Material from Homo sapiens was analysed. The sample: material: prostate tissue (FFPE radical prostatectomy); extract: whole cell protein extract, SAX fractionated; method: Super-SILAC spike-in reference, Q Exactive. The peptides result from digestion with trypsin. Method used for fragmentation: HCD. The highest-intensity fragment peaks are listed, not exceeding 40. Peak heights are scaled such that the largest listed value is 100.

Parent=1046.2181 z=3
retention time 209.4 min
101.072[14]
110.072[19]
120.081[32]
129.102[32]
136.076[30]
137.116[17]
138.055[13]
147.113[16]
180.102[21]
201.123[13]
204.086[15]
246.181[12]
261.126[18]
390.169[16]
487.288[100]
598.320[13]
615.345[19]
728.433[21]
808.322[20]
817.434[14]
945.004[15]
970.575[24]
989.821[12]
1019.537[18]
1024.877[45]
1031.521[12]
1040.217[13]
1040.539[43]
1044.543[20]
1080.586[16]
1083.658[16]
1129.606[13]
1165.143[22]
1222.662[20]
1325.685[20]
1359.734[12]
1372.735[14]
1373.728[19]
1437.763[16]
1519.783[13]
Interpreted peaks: {"y1 +K": 147.11, "y2 +V": 246.18, "y5 +PGS": 487.29, "y6 +Q": 615.35, "y7 +L": 728.43, "y9 +NK": 970.58, "y10 +I": 1083.66, "y13 +C[+57.0215]EF": 1519.78, "y21++": 1165.14, "y22++ +D": 1222.66, "b7": 808.32, "b23++": 1325.69, "y1-H2O": 129.10, "y6-NH3": 598.32, "parent-CH4SO+++": 1024.88, "parent-H2O+++": 1040.22, "parent-NH3+++": 1040.54, "imm Q": 101.07, "imm F": 120.08}
Peptide matches: {"IGNNFM[+15.9949]DGLKDGIILC[+57.0215]EFINKLQPGSVK": "probable, 90%"}
Modifications: oxidation on M6 and carbamidomethylation on C16
Elemental formula: C139H226N36O42S2
Calculated mass: 3135.6097 Da
Error: +7.3 ppm
Share of listed intensity explained: 59%
Species: Homo sapiens
Neutral mass: 3135.632 Da
Stretches of unproven order: I1-M6, G8-L15, C16-F18, N20-K21, P24-S26